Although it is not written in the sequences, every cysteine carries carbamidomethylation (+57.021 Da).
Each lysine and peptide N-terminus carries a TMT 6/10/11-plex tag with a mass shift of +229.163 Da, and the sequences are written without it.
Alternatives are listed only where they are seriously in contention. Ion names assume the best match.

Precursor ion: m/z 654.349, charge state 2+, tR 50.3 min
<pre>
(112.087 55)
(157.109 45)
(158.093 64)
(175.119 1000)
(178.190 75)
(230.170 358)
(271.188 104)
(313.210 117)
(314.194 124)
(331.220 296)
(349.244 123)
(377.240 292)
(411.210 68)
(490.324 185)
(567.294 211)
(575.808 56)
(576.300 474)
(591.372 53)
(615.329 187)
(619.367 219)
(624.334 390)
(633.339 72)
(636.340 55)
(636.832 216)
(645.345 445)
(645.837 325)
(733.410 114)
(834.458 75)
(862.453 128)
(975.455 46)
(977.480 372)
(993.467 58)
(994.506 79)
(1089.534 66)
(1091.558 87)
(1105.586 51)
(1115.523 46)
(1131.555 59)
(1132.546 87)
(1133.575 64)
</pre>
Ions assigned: y(1) (175.119) | y(2) (331.220) | b(1) (377.240) | b(2) (490.324) | b(3) (619.367) | b(4) (733.410) | b(5) (862.453) | b(6) (977.480) | b(7) (1133.575) | b(7)^2 (567.294) | y(1)-H2O (157.109) | y(1)-NH3 (158.093) | y(2)-H2O (313.210) | y(2)-NH3 (314.194) | a(1) (349.244) | a(3) (591.372) | a(5) (834.458) | a(7) (1105.586) | parent-H2O^2 (645.345) | parent-NH3^2 (645.837) | imm R-NH3 (112.087) | whole tag (230.170)
Interpretation: FLENEDRR [firm]
Theoretical neutral mass: 1306.6833 Da | Intensity explained: 68% | Bonds covered: 7 of 7 | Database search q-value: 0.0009 | Protein match: Alpha-1-antitrypsin (SERPINA1, P01009) | Observed mass: 1306.683 Da | Order taken from the database: none

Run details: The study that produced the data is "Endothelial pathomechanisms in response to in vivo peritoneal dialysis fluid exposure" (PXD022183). The specimen is from Homo sapiens. Proteins were proteolysed with trypsin. Acquisition: HCD on Q Exactive.